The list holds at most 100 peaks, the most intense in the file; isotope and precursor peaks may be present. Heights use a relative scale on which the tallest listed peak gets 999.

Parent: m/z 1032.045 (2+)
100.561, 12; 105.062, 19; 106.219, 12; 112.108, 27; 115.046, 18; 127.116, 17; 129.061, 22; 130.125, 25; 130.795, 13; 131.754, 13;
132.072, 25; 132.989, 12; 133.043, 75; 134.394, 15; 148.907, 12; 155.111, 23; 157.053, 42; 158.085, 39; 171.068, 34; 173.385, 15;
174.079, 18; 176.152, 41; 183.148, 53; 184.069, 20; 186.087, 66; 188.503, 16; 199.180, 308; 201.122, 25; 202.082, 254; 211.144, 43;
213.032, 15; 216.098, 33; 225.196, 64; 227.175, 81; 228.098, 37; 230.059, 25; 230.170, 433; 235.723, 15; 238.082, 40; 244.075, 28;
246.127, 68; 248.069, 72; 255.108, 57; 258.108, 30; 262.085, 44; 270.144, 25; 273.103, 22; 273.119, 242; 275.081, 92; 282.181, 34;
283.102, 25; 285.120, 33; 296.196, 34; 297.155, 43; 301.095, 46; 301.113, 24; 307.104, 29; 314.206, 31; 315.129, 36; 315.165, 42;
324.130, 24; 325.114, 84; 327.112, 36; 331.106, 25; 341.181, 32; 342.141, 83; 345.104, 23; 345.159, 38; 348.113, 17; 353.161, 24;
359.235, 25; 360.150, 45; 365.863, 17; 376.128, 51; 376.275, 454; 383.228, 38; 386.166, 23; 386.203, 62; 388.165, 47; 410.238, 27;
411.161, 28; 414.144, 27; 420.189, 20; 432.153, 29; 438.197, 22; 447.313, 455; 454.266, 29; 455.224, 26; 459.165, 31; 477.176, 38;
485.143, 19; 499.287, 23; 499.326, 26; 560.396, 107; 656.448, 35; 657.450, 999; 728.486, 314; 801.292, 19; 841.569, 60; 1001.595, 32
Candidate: IISNASC[Carbamidomethyl]TTNC[Carbamidomethyl]LAPLAK[TMT6plex]
Confidence: confident, 99%
Modified residues: carbamidomethylation on C7, carbamidomethylation on C11 and a TMT 6/10/11-plex tag on K17
Intensity explained: 73%
Bonds covered: 10 of 16
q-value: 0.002
Protein: Glyceraldehyde-3-phosphate dehydrogenase (GAPDH, P04406)
Location: 146-162
Protein's organism: Homo sapiens
Residues whose order the peaks leave open: N4-A5, S6-N10
Annotation: 133.043 is C(cam) immonium | 183.148 is internal-PL-CO | 186.087 is internal-NA | 199.180 is a2 | 201.122 is internal-IS | 202.082 is internal-SN | 211.144 is internal-PL | 216.098 is internal-TN | 227.175 is b2 | 230.059 is internal-SC[Carbamidomethyl]-H2O | 230.170 is whole tag | 244.075 is internal-C[Carbamidomethyl]T-H2O | 248.069 is internal-SC[Carbamidomethyl] | 255.108 is internal-SNA-H2O | 262.085 is internal-C[Carbamidomethyl]T | 273.119 is internal-SNA | 275.081 is internal-NC[Carbamidomethyl] | 282.181 is internal-LAP | 296.196 is b3-H2O | 297.155 is internal-ISN-H2O | 314.206 is b3 | 315.165 is internal-ISN | 345.159 is internal-C[Carbamidomethyl]LA | 360.150 is internal-SNAS | 376.128 is internal-TNC[Carbamidomethyl] | 376.275 is y1 | 386.203 is internal-ISNA | 388.165 is internal-NC[Carbamidomethyl]L | 410.238 is b4-H2O | 447.313 is y2 | 477.176 is internal-C[Carbamidomethyl]TTN | 499.287 is b5 | 560.396 is y3 | 657.450 is y4 | 728.486 is y5 | 841.569 is y6 | 1001.595 is y7

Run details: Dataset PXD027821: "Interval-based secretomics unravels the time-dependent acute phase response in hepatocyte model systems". Derived from Homo sapiens. Sample details: material: secretome (cell culture supernatant). Protease for the digest: trypsin. MS instrument: Q Exactive.